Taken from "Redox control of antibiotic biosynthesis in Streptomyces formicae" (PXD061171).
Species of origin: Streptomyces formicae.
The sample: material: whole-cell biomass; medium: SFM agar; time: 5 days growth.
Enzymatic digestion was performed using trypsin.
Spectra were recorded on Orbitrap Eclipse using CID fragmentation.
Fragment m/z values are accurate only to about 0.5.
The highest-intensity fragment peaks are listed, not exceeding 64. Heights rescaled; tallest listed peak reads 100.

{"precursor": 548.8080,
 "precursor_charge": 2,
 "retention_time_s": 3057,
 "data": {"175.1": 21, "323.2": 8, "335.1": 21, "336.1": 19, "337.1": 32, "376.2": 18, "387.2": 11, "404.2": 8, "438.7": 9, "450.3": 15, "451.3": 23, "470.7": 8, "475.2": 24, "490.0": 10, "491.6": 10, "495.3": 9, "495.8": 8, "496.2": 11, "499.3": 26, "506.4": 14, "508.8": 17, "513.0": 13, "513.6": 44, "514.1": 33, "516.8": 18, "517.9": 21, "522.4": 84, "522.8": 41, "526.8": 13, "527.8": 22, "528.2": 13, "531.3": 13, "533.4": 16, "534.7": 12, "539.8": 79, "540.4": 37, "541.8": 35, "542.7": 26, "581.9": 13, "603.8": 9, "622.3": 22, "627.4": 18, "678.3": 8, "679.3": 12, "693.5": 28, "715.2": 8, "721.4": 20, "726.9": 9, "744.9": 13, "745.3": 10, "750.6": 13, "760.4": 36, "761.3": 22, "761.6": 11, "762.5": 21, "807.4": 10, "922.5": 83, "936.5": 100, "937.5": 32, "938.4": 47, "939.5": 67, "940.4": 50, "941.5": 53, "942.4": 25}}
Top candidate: [+304.2071]-AVFAGGDR
Confidence: 99%
Theoretical neutral mass: 1095.5997 Da; Mass error: +1.5 ppm; Backbone bonds with an ion: 6 of 7; Organism: Streptomyces formicae; Neutral mass: 1095.601 Da; Order not fixed by the main ion series: V2-F3
Explained peaks: {"175.1": "y1 +R", "404.2": "y4 +GGD", "475.2": "y5 +A", "721.4": "y7 +VF", "376.2": "b1 +[+304.2071]-A", "693.5": "b4 +VFA", "750.6": "b5 +G", "807.4": "b6 +G", "922.5": "b7 +D", "622.3": "y6 or b3", "539.8": "precursor-H2O^2"}